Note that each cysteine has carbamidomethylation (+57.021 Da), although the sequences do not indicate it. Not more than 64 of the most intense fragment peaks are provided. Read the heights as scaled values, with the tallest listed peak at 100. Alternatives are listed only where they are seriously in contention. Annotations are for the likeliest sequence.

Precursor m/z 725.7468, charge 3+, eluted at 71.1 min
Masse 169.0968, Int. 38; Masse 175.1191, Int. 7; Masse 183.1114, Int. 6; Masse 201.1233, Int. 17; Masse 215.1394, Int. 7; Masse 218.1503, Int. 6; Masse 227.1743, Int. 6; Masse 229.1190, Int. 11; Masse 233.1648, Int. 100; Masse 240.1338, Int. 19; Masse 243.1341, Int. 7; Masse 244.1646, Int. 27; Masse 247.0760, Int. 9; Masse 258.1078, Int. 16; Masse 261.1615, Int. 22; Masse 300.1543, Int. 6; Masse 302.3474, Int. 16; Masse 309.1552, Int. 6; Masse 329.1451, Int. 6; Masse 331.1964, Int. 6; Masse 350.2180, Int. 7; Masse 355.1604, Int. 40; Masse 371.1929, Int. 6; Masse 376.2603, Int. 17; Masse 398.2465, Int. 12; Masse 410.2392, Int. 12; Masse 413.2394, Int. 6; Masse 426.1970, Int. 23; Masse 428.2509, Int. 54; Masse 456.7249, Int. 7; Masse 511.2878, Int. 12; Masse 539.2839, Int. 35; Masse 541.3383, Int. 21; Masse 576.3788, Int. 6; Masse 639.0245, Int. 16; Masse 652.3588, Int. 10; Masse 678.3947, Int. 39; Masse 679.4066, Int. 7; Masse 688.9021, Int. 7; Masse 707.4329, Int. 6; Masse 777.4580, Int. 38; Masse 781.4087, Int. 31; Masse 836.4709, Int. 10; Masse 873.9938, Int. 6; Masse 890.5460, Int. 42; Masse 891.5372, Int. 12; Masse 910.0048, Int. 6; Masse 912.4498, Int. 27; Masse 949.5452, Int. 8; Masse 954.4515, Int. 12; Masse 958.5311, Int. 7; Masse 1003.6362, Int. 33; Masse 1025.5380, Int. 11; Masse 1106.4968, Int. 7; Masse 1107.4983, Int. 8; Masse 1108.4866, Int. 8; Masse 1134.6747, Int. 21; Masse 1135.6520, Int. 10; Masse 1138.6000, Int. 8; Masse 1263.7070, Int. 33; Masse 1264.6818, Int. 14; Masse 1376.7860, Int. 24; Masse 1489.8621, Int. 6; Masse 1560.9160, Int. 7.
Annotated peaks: 169.0968 [internal PA]; 215.1394 [internal LE-CO]; 227.1743 [internal LL]; 233.1648 [a2]; 240.1338 [internal PAA]; 243.1341 [internal LE]; 244.1646 [y2]; 258.1078 [internal AAD]; 261.1615 [b2]; 300.1543 [internal DAL]; 329.1451 [internal AADA]; 331.1964 [y3]; 350.2180 [internal IVH]; 355.1604 [internal PAAD]; 371.1929 [internal ADAL]; 410.2392 [y4-H2O]; 413.2394 [internal DALL]; 426.1970 [internal PAADA]; 428.2509 [y4]; 539.2839 [internal PAADAL]; 541.3383 [y5]; 639.0245 [y18+++]; 678.3947 [y6]; 688.9021 [y12++]; 777.4580 [y7]; 781.4087 [b8-H2O]; 873.9938 [y16++]; 890.5460 [y8]; 949.5452 [y18-NH3++]; 1003.6362 [y9]; 1134.6747 [y10]; 1263.7070 [y11]; 1376.7860 [y12]; 1489.8621 [y13]; 1560.9160 [y14]
Proposed peptides:
- FLPAADALLEMIIVHLPSPK | firm, 99%
Modifications: none
Molecular formula: C103H167N23O26S
Precursor mass error: +0.6 ppm
Cleavages seen: 15 of 19
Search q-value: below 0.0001
Protein: Protein Translation Elongation factor 2 (EF-2) (QR46_1356, A0A132NX19)
Taxon: Giardia duodenalis
Precursor neutral mass: 2174.219 Da
Stretches of unproven order: F1-L2, P3-A4, A5-D6, P19-K20

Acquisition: The sample under study is from Giardia duodenalis assemblage B. Sample conditions: strain: WBC6; material: trophozoites; genotype: wild type (untransfected); medium: modified TYI-S-33. Peptides were produced with trypsin as the protease. Instrument: Q Exactive HF (fragmentation by HCD).